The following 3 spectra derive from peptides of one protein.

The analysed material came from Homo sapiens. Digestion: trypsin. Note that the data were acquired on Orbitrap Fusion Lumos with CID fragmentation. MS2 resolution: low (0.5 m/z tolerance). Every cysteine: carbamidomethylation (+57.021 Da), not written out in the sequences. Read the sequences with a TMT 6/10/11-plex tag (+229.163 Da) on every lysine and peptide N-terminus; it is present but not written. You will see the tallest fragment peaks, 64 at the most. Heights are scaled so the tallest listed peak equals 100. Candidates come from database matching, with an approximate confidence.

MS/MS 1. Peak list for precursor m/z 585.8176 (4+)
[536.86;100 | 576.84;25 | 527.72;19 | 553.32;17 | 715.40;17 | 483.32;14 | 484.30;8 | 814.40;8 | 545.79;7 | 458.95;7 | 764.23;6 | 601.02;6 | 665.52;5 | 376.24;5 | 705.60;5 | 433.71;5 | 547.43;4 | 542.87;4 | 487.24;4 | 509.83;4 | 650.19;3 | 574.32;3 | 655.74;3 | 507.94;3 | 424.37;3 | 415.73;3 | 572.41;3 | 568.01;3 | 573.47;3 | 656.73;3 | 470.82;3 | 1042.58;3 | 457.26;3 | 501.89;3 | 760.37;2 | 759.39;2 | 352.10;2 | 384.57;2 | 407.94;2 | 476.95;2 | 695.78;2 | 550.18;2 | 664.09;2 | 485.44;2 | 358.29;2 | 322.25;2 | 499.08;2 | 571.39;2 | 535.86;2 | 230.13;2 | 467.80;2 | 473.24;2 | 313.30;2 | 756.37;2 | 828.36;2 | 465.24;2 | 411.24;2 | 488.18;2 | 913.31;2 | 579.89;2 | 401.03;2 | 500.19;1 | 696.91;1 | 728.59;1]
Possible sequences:
1. EQVEVVEFHS(ph)NKK: 0.99
Fragment assignments: 376.24 [y1], 457.26 [b6++], 458.95 [y4-H3PO4++], 487.24 [b2], 488.18 [b2 isotope], 527.72 [y5-H3PO4++], 536.86 [y9-H2O+++ or b11+++], 553.32 [y10-H3PO4+++], 601.02 [y6-H3PO4++], 665.52 [y7-H3PO4++], 715.40 [b4], 814.40 [b5], 1042.58 [b7]

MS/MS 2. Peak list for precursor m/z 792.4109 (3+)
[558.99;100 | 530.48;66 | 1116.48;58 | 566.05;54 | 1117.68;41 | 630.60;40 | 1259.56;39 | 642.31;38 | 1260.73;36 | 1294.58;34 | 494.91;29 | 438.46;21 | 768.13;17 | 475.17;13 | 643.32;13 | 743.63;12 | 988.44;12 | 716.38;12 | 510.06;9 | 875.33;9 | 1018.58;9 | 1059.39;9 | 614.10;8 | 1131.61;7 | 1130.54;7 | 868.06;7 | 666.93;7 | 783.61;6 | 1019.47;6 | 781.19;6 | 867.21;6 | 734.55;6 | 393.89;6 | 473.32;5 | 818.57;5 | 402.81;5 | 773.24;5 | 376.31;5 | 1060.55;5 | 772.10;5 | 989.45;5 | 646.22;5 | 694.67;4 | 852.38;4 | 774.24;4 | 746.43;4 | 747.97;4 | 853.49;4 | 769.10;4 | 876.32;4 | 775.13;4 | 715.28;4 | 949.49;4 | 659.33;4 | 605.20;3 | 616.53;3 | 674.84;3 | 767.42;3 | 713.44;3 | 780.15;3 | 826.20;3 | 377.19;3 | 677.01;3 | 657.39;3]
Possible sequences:
1. DVMASAALAAEPS(ph)PLPGSLIR: 0.99
Fragment assignments: 494.91 [b8++], 510.06 [y10-H3PO4++ or y9++], 558.99 [y10++], 566.05 [b10++], 630.60 [b11++], 642.31 [y6], 643.32 [y6 isotope], 646.22 [b4], 713.44 [b13-H3PO4++], 715.28 [b5-H2O], 818.57 [b15-H3PO4++], 875.33 [b7], 876.32 [b7 isotope], 988.44 [b8], 989.45 [b8 isotope], 1018.58 [y10-H3PO4], 1059.39 [b9], 1060.55 [b9 isotope], 1116.48 [y10], 1117.68 [y10 isotope], 1130.54 [b10], 1259.56 [b11], 1260.73 [b11 isotope]

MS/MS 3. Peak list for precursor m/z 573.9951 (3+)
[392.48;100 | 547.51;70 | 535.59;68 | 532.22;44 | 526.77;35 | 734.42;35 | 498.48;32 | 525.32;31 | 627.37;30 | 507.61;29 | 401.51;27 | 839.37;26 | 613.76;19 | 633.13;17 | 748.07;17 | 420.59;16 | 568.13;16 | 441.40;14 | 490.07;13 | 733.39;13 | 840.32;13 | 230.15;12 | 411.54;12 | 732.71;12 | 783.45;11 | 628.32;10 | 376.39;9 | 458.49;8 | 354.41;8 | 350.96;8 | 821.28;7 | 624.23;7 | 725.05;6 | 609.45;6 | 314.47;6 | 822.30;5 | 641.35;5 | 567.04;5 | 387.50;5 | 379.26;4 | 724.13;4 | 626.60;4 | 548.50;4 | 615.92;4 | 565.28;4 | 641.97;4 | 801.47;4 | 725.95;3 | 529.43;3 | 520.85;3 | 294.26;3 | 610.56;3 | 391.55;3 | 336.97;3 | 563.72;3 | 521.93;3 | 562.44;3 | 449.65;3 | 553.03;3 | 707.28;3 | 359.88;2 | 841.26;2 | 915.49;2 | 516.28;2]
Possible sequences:
1. KLT(ph)PDHNK: 0.99
Fragment assignments: 376.39 [y1], 392.48 [b3-H3PO4++], 420.59 [y5++], 441.40 [b3++], 490.07 [y2 or b4++], 498.48 [b5-H3PO4++], 547.51 [b5++], 568.13 [parent-H2O+++], 615.92 [b6++], 627.37 [y3], 628.32 [y3 isotope], 783.45 [b3-H3PO4], 839.37 [y5], 840.32 [y5 isotope]

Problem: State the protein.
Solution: 40S small subunit processome assembly factor 1 (FSAF1, Q8NDD1).

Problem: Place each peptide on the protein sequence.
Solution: DVMASAALAAEPSPLPGSLIR (61-81), EQVEVVEFHSNKK (126-138), KLTPDHNK (140-147).

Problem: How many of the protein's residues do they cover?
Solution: covered=42; length=293 residues; coverage=14%